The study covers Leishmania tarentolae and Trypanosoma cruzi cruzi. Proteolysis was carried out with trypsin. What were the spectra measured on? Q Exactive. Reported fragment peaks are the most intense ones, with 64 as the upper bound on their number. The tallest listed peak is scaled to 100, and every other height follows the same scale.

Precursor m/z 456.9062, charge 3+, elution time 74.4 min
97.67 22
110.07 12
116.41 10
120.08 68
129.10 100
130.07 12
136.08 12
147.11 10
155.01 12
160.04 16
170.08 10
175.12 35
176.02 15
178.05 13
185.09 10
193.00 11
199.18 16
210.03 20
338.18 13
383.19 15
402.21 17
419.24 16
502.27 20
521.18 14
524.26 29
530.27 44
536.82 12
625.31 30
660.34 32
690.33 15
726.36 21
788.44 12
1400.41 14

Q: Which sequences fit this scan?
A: SRSAQLTTWYR (confidence 99%)

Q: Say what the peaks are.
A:
136.08 imm(Y)
175.12 y1
338.18 y2
402.21 b4
502.27 a5
524.26 y3
530.27 b5
625.31 y4
726.36 y5

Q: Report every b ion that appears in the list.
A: b4 and b5.

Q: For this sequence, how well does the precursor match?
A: The theoretical m/z is 456.9055, which gives an error of +1.6 ppm.

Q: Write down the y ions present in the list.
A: y1, y2, y3, y4 and y5.